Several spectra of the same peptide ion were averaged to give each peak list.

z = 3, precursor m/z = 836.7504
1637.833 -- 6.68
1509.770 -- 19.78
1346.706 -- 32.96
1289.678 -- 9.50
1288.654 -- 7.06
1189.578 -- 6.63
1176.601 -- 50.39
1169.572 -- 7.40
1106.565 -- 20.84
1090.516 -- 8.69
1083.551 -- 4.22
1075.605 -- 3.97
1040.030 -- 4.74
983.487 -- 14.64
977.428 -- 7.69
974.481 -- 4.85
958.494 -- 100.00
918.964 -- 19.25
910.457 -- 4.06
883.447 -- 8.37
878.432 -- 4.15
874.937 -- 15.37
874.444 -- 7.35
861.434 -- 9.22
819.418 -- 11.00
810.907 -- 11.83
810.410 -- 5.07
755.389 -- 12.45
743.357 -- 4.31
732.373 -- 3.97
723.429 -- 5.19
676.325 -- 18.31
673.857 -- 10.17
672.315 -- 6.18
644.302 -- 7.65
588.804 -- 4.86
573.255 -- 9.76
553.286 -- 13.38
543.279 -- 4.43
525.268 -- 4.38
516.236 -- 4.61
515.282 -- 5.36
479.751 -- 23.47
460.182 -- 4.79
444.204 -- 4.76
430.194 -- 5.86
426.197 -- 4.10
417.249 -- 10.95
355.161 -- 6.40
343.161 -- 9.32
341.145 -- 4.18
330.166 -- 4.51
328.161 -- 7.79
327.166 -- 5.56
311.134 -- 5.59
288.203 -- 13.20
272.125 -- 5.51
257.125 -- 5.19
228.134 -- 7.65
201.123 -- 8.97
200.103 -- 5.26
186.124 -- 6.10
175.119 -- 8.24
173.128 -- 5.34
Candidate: AVGDSLEAQQYGIAFPK(cam)GSDELR
Probability correct: 0.85
Close rivals: AVGDSLEAQQYGIAFPKGSD(cam)ELR - 0.15
Localization is not certain.
Calculated monoisotopic mass: 2507.2292 Da | Matched intensity: 79% | Bonds covered: 18 of 22 | Protein match: Glutamine-binding periplasmic protein (glnH, P0AEQ3) | Order not shown by the fragments: A1-V2, P16-K17, G18-D20
What each peak is for the first candidate:
175.119 y1
288.203 y2
417.249 y3
676.325 y6
958.494 y8
479.751 y8^2
553.286 y9^2
1176.601 y10
588.804 y10^2
1289.678 y11
1346.706 y12
673.857 y12^2
1509.770 y13
755.389 y13^2
1637.833 y14
819.418 y14^2
883.447 y15^2
918.964 y16^2
983.487 y17^2
1040.030 y18^2
1083.551 y19^2
1169.572 y21^2
228.134 b3
343.161 b4
430.194 b5
543.279 b6
672.315 b7
743.357 b8
810.410 y14-18^2
810.907 y14-17^2
874.444 y15-18^2
874.937 y15-17^2
910.457 y16-17^2
974.481 y17-18^2
525.268 b6-18
515.282 a6
173.128 SL-28 internal
200.103 AQ internal
201.123 SL internal
257.125 QQ internal
272.125 VGD internal
328.161 AQQ internal
330.166 SLE internal

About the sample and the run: Species: Escherichia coli. Fragmentation was done with HCD.